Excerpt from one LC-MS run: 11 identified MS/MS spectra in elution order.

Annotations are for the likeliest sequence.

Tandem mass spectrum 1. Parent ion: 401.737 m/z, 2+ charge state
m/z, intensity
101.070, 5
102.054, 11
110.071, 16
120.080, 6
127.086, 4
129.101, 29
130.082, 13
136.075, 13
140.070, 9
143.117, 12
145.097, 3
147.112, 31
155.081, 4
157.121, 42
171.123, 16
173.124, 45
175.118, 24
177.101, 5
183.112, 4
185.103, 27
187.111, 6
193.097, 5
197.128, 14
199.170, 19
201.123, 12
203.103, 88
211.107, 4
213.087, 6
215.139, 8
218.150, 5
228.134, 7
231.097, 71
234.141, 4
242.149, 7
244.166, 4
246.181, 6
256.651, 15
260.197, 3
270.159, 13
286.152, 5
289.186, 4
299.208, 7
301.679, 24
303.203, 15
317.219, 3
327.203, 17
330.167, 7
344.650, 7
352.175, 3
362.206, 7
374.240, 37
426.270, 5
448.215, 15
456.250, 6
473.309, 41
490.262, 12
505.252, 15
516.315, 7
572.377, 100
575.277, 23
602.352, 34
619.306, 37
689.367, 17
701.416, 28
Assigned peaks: 147.112 (y1 +K) | 246.181 (y2 +V) | 303.203 (y3 +G) | 374.240 (y4 +A) | 473.309 (y5 +V) | 572.377 (y6 +V) | 701.416 (y7 +Q(deam)) | 231.097 (b2 +TQ(deam)) | 330.167 (b3 +V) | 129.101 (y1-H2O) | 213.087 (b2-H2O) | 203.103 (a2) | 228.134 (VAG internal) | 327.203 (VVAG internal)
Potential peptides:
1. TQ(deam)VVAGVK - secure, 99%
Modifications: deamidation on Q2
From protein: Cysteine protease inhibitor (CPI, L0HAX6)
Protein's organism: Heligmosomoides polygyrus

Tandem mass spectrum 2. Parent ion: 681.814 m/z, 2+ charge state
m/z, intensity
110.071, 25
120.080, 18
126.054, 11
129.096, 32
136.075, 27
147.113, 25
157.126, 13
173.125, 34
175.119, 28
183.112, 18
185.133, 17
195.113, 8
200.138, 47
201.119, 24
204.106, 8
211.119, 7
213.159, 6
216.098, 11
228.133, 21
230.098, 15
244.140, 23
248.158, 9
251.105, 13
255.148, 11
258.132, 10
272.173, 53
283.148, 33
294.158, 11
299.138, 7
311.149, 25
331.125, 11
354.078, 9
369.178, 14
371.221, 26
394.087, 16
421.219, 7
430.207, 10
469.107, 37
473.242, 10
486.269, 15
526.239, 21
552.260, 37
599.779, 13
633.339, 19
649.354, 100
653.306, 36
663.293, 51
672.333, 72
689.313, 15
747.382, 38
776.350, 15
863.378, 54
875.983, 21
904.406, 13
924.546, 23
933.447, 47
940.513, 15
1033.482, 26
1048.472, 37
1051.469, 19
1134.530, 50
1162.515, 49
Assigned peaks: 175.119 (y1 +R) | 272.173 (y2 +P) | 486.269 (y4 +DV) | 633.339 (y5 +F) | 747.382 (y6 +N) | 933.447 (y8 +GE) | 1048.472 (y9 +D) | 1162.515 (y10 +N) | 255.148 (y2-NH3) | 430.207 (y7-NH3^2) | 183.112 (b2-H2O) | 331.125 (TND internal) | 120.080 (imm. F)
Potential peptides:
1. VTNDGENFDVPR - probable, 90%
Modifications: none
From protein: Skp1-related protein (HPBE_LOCUS13017, A0A183FWZ5)
Protein's organism: Heligmosomoides polygyrus
Specificity: one end was not made by the enzyme

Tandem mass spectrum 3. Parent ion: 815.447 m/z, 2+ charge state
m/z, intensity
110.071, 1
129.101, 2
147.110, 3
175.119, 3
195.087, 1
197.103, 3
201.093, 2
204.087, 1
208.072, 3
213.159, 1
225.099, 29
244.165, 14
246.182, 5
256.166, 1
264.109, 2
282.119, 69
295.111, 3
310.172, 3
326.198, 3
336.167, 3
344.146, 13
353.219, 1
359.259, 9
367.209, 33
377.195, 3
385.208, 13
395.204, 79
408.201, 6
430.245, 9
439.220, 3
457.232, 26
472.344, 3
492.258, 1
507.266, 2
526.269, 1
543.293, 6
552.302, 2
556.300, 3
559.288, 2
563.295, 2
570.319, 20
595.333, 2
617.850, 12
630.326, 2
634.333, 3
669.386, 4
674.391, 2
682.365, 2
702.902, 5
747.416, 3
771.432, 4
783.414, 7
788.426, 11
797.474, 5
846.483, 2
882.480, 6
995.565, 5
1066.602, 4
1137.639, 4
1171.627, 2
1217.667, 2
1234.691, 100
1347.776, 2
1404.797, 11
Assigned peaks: 175.119 (y1 +R) | 595.333 (y5) | 682.365 (y6 +S) | 783.414 (y7 +T) | 882.480 (y8 +V) | 995.565 (y9 +L) | 1066.602 (y10 +A) | 1137.639 (y11 +A) | 1234.691 (y12 +P) | 617.850 (y12^2) | 1347.776 (y13 +I) | 674.391 (y13^2) | 1404.797 (y14 +G) | 702.902 (y14^2) | 771.432 (y15^2 +H) | 225.099 (b2 +SH) | 282.119 (b3 +G) | 395.204 (b4 +I) | 492.258 (b5 +P) | 563.295 (b6 +A) | 634.333 (b7 +A) | 747.416 (b8 +L) | 846.483 (b9 +V) | 1171.627 (b12 +TSH) | 1217.667 (y12-NH3) | 264.109 (b3-H2O) | 377.195 (b4-H2O) | 197.103 (a2) | 367.209 (a4) | 195.087 (HG internal) | 213.159 (LV internal) | 256.166 (AAL internal) | 353.219 (IPAA internal) | 110.071 (imm. H)
Potential peptides:
1. SHGIPAALVTSHPSVR with an M+1 precursor - secure, 99%
Modifications: none
From protein: D-lactate dehydratase (HPBE_LOCUS6647, A0A183FID5)
Protein's organism: Heligmosomoides polygyrus

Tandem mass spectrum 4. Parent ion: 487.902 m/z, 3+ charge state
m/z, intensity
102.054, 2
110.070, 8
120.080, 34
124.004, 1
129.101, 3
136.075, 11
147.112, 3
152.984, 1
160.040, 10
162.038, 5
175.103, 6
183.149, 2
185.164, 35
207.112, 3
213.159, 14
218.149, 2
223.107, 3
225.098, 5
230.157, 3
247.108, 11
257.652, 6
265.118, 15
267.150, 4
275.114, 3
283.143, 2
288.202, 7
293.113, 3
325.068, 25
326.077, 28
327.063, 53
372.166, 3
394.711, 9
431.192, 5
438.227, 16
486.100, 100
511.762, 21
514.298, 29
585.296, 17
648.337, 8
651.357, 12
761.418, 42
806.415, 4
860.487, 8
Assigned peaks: 288.202 (y2 +LR) | 514.298 (y4 +PE) | 257.652 (y4^2) | 651.357 (y5 +H) | 394.711 (y6^2 +H) | 438.227 (y7^2 +S) | 511.762 (y8^2 +F) | 585.296 (y9^2 +F) | 293.113 (b2 +EY) | 102.054 (a1) | 265.118 (a2) | 372.166 (FSH internal) | 110.070 (imm. H) | 120.080 (imm. F) | 136.075 (imm. Y)
Potential peptides:
1. EYFFSHHPELR - secure, 99%
Modifications: none
From protein: GLOBIN domain-containing protein (HPBE_LOCUS7986, A0A183FL83)
Protein's organism: Heligmosomoides polygyrus
Specificity: one end was not made by the enzyme

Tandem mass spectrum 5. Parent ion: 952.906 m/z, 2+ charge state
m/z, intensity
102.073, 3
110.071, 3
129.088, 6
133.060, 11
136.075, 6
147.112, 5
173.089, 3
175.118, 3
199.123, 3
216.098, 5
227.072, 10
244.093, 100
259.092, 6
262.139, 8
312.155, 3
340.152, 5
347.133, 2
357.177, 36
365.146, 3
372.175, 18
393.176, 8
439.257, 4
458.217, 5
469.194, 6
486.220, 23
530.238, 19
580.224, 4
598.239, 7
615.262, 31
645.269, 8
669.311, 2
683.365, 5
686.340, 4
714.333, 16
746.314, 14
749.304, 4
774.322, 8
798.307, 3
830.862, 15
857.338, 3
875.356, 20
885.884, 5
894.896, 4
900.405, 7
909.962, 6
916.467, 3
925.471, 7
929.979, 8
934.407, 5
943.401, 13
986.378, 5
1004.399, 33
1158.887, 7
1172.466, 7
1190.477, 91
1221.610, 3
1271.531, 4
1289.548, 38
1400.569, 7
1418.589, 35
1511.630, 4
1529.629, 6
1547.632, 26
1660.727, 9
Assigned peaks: 147.112 (y1 +K) | 262.139 (y2 +D) | 393.176 (y3 +M) | 530.238 (y4 +H) | 645.269 (y5 +D) | 746.314 (y6 +T) | 875.356 (y7 +E) | 1004.399 (y8 +E) | 1190.477 (y9 +W) | 1289.548 (y10 +V) | 1418.589 (y11 +E) | 1547.632 (y12 +E) | 774.322 (y12^2) | 1660.727 (y13 +L) | 830.862 (y13^2) | 894.896 (y14^2 +Q) | 244.093 (b2 +DQ) | 357.177 (b3 +L) | 486.220 (b4 +E) | 615.262 (b5 +E) | 714.333 (b6 +V) | 900.405 (b7 +W) | 1511.630 (b12) | 1172.466 (y9-H2O) | 1271.531 (y10-H2O) | 1400.569 (y11-H2O) | 1529.629 (y12-H2O) | 885.884 (y14-H2O^2) | 340.152 (b3-NH3) | 469.194 (b4-NH3) | 598.239 (b5-NH3) | 216.098 (a2) | 686.340 (a6) | 943.401 (precursor-H2O^2) | 259.092 (EE internal) | 372.175 (LEE internal) | 110.071 (imm. H)
Potential peptides:
1. DQLEEVWEETDHMDK with an M+1 precursor - secure, 99%
Modifications: none
From protein: EF-hand domain-containing protein (HPBE_LOCUS15079, A0A183G1K0)
Protein's organism: Heligmosomoides polygyrus

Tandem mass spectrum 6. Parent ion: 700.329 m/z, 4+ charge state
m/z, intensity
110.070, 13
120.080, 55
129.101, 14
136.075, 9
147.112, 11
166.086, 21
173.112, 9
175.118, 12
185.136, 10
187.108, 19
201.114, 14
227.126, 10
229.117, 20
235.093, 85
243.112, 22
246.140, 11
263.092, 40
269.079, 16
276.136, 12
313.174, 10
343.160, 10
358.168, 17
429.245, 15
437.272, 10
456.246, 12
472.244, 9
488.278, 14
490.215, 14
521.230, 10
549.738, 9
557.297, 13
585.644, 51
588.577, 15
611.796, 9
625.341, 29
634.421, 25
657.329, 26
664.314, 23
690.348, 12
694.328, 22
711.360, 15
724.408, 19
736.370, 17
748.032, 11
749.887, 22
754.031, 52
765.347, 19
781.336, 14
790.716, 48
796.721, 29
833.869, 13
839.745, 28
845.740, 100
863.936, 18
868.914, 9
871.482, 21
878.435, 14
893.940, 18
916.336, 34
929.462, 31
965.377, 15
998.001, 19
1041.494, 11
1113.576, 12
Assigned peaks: 175.118 (y1 +R) | 488.278 (y4 +ELA) | 625.341 (y5 +H) | 313.174 (y5^2) | 724.408 (y6 +V) | 871.482 (y7 +F) | 1113.576 (y9 +NQ) | 557.297 (y9^2) | 657.329 (y11^2 +AE) | 736.370 (y13^2 +SA) | 893.940 (y16^2 +SID) | 929.462 (y17^2 +A) | 998.001 (y18^2 +H) | 711.360 (y19^3 +H) | 754.031 (y21^3 +GA) | 796.721 (y22^3 +Q) | 845.740 (y23^3 +F) | 263.092 (b2 +C(mmts)L) | 549.738 (b10^2) | 833.869 (b16-H2O^2) | 235.093 (a2) | 229.117 (ID internal) | 276.136 (FQ internal) | 110.070 (imm. H) | 120.080 (imm. F)
Potential peptides:
1. C(mmts)LFQGAHHASIDSAAENQFVHELAR with an M+1 precursor - secure, 99%
Modifications: methylthio (MMTS) blocking on C1
From protein: C-type lectin domain-containing protein (HPBE_LOCUS18938, A0A183GAB0)
Protein's organism: Heligmosomoides polygyrus

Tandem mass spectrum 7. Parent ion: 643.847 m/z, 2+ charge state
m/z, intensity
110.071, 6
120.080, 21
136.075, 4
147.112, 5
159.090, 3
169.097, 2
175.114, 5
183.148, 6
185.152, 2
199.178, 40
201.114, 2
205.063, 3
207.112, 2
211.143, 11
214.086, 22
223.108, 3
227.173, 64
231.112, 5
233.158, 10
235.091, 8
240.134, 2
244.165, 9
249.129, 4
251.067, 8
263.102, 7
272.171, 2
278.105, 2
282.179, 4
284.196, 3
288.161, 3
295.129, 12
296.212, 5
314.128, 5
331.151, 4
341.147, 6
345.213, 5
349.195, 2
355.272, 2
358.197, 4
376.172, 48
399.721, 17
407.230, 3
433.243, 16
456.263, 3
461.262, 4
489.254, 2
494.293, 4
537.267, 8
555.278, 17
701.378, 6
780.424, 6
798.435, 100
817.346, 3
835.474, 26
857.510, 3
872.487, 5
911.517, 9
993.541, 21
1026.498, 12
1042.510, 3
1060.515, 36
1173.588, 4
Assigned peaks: 147.112 (y1 +K) | 244.165 (y2 +P) | 345.213 (y3 +T) | 701.378 (y7) | 798.435 (y8 +P) | 399.721 (y8^2) | 911.517 (y9 +L) | 456.263 (y9^2) | 1060.515 (y10 +C(mmts)) | 1173.588 (y11 +L) | 227.173 (b2 +LL) | 376.172 (b3 +C(mmts)) | 489.254 (b4 +L) | 780.424 (y8-H2O) | 1042.510 (y10-H2O) | 199.178 (a2) | 461.262 (a4) | 183.148 (LP-CO internal) | 211.143 (LP internal) | 341.147 (PGGE internal) | 555.278 (PGGELT internal)
Potential peptides:
1. LLC(mmts)LPGGELTPK - secure, 99%
Modifications: methylthio (MMTS) blocking on C3
Specificity: one end was not made by the enzyme

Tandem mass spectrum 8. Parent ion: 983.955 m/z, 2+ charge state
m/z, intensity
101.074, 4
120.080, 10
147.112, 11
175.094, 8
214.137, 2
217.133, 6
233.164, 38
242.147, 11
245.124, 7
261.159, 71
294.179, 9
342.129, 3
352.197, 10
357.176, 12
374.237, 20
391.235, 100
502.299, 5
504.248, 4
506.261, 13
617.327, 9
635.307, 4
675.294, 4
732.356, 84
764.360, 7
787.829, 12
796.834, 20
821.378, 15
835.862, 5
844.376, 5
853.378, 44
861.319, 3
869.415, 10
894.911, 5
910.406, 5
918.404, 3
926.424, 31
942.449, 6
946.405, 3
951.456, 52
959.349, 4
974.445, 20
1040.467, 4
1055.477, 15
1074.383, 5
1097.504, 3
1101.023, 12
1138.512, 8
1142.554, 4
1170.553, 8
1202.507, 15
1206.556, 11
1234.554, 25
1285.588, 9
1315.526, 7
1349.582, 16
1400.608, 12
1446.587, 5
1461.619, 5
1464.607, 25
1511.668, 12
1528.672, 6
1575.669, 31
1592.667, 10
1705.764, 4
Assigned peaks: 147.112 (y1 +K) | 294.179 (y2 +F) | 391.235 (y3 +P) | 506.261 (y4 +D) | 635.307 (y5 +E) | 732.356 (y6 +P) | 869.415 (y7 +H) | 926.424 (y8 +G) | 1055.477 (y9 +E) | 1202.507 (y10 +M(ox)) | 1349.582 (y11 +F) | 675.294 (y11^2) | 1464.607 (y12 +D) | 1592.667 (y13 +Q) | 796.834 (y13^2) | 1705.764 (y14 +L) | 853.378 (y14^2) | 261.159 (b2 +LF) | 374.237 (b3 +L) | 502.299 (b4 +Q) | 617.327 (b5 +D) | 1040.467 (b8 +FM(ox)E) | 1097.504 (b9 +G) | 1234.554 (b10 +H) | 1575.669 (b13 +PED) | 910.406 (b15^2 +PF) | 1138.512 (y10-CH4SO) | 1285.588 (y11-CH4SO) | 1400.608 (y12-CH4SO) | 1446.587 (y12-H2O) | 1528.672 (y13-CH4SO) | 787.829 (y13-H2O^2) | 821.378 (y14-CH4SO^2) | 844.376 (y14-H2O^2) | 918.404 (y15-NH3^2) | 1170.553 (b10-CH4SO) | 1511.668 (b13-CH4SO) | 233.164 (a2) | 1206.556 (a10) | 951.456 (precursor-CH4SO^2) | 974.445 (precursor-H2O^2) | 342.129 (PED internal) | 357.176 (LQD internal) | 120.080 (imm. F)
Potential peptides:
1. LFLQDFM(ox)EGHPEDPFK with an M+1 precursor - secure, 99%
Modifications: oxidation on M7

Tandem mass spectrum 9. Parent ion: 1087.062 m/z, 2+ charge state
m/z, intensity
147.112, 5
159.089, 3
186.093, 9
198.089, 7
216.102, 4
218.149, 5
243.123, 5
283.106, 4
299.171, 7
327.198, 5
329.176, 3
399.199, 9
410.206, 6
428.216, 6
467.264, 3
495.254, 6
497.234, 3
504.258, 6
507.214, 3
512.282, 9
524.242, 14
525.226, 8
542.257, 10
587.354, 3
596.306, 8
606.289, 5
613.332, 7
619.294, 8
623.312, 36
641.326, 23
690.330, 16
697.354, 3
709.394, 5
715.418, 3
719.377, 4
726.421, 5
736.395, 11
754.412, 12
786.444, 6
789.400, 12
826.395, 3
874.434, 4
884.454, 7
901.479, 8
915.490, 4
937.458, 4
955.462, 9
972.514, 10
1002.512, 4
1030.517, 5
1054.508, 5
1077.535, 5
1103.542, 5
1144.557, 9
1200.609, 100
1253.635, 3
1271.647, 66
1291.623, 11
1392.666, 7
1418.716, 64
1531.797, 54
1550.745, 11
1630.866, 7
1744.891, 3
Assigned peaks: 147.112 (y1 +K) | 619.294 (y5) | 690.330 (y6 +A) | 789.400 (y7 +V) | 1002.512 (y9 +NV) | 1200.609 (y11 +PT) | 1271.647 (y12 +A) | 1418.716 (y13 +F) | 1531.797 (y14 +L) | 1630.866 (y15 +V) | 428.216 (b4) | 542.257 (b5 +N) | 641.326 (b6 +V) | 754.412 (b7 +L) | 901.479 (b8 +F) | 972.514 (b9 +A) | 1253.635 (y12-H2O) | 410.206 (b4-H2O) | 524.242 (b5-H2O) | 525.226 (b5-NH3) | 623.312 (b6-H2O) | 736.395 (b7-H2O) | 884.454 (b8-NH3) | 613.332 (a6) | 299.171 (LGQ internal) | 399.199 (GQNV internal)
Potential peptides:
1. ELGQNVLFAPTNVVADEEVK with an M+1 precursor - secure, 99%
Modifications: none
From protein: 3-hydroxyacyl-CoA dehydrogenase type-2 (HPBE_LOCUS8143, A0A183FLJ7)
Protein's organism: Heligmosomoides polygyrus

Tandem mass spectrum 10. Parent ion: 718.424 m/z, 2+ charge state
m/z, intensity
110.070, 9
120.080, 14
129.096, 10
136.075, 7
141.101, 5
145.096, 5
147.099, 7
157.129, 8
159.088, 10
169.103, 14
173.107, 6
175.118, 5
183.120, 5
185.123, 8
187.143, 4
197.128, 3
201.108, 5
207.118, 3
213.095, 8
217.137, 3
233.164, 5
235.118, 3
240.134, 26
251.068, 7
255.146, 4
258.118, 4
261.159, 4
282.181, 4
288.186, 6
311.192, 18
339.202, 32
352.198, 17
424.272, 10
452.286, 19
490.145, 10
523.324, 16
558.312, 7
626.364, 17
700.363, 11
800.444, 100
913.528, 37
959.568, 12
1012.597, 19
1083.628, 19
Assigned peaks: 175.118 (y1 +R) | 800.444 (y7) | 913.528 (y8 +L) | 1012.597 (y9 +V) | 1083.628 (y10 +A) | 626.364 (y12^2 +PA) | 282.181 (b3 +ALP) | 523.324 (b6 +AAV) | 240.134 (PAA internal) | 339.202 (PAAV internal) | 452.286 (PAAVL internal)
Potential peptides:
1. ALPAAVLPLGNMIR - secure, 99%
Modifications: none
From protein: Venom allergen/ancylostoma secreted protein-like 1 isoform 3 (G4XWW5)
Protein's organism: Heligmosomoides polygyrus
Specificity: one end was not made by the enzyme

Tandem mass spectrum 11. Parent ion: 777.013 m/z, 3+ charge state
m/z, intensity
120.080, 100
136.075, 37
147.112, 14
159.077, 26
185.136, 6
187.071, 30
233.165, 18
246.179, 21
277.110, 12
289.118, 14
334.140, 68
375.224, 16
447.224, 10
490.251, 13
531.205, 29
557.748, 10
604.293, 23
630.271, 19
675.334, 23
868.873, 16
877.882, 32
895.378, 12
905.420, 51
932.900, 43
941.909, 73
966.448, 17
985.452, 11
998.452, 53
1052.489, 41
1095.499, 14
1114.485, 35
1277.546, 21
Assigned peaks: 147.112 (y1 +K) | 246.179 (y2 +V) | 375.224 (y3 +E) | 490.251 (y4 +D) | 604.293 (y5 +N) | 675.334 (y6 +A) | 905.420 (y8 +ET) | 1052.489 (y9 +F) | 877.882 (y14^2) | 941.909 (y15^2 +Q) | 998.452 (y16^2 +I) | 187.071 (b2 +DA) | 334.140 (b3 +F) | 447.224 (b4 +I) | 1114.485 (b9) | 1277.546 (b10 +Y) | 868.873 (y14-H2O^2) | 932.900 (y15-H2O^2) | 966.448 (y16-CH4SO^2) | 159.077 (a2) | 120.080 (imm. F) | 136.075 (imm. Y)
Potential peptides:
1. DAFIQQIM(ox)EYFETANDEVK plus a sodium ion in place of a proton (+21.982 Da), site not determined - probable, 90%
From protein: F-BAR domain-containing protein (HPBE_LOCUS9834, A0A3P7ZEG5)
Protein's organism: Heligmosomoides polygyrus

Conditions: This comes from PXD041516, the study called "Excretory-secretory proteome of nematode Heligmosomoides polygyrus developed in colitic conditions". Source organism: Heligmosomoides polygyrus bakeri. Sample conditions: material: excretory-secretory products; time: L4 stage (6 days post infection). The proteins had been digested by trypsin. Data acquired on LTQ Orbitrap Elite.